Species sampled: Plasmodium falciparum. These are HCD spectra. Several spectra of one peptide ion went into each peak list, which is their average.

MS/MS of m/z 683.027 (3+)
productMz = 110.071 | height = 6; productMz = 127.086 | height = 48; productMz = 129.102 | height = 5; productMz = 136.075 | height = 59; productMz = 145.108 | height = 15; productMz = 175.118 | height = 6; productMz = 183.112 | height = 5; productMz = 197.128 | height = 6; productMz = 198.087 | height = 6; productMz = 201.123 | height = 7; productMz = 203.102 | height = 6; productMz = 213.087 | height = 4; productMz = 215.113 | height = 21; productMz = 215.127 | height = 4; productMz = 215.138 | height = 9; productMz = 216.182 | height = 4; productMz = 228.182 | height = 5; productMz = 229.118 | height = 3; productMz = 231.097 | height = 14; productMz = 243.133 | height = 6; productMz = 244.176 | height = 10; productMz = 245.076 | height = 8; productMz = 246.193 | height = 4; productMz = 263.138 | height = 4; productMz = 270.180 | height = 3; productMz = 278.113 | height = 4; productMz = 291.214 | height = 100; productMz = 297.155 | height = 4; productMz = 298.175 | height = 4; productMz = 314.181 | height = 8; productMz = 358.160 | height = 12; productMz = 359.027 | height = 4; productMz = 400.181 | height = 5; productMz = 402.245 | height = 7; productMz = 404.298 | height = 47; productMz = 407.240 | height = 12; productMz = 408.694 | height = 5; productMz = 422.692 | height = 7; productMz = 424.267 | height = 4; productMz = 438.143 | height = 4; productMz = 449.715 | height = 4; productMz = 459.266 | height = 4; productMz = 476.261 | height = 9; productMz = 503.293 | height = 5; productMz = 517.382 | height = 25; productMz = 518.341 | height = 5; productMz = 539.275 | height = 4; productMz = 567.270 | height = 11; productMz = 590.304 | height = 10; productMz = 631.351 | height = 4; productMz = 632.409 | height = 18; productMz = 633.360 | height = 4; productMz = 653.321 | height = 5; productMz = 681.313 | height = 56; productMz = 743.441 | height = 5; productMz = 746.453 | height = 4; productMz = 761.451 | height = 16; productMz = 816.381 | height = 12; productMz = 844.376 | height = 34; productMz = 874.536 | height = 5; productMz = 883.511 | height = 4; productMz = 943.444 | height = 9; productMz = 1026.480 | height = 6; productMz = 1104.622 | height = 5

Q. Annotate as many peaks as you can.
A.
y_1: 291.214
y_2: 404.298
y_3: 517.382
y_4: 632.409
y_5: 761.451
y_6: 874.536
y_8: 1104.622
b_1: 244.176
b_2: 407.240
b_3: 567.270
b_4: 681.313
b_5: 844.376
b_6: 943.444
y_5-H2O: 743.441
b_7-H2O: 1026.480
a_1: 216.182
a_3: 539.275
a_4: 653.321
a_5: 816.381
internal VT-H2O: 183.112
internal VT: 201.123
internal TE-CO: 203.102
internal TE-H2O: 213.087
internal EI-CO: 215.138
internal DL: 229.118
internal TE: 231.097
internal EI: 243.133
internal ED: 245.076
internal YV: 263.138
internal NY: 278.113
internal IED: 358.160
internal YC(+57.02)N: 438.143
immonium Y: 136.075
whole tag: 145.108

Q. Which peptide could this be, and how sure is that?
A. (+144.10)-VYC(+57.02)NYVTEIEDLIK(+144.10) - 0.99

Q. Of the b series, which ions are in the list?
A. b1, b2, b3, b4, b5 and b6.

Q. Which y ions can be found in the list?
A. y1, y2, y3, y4, y5, y6 and y8.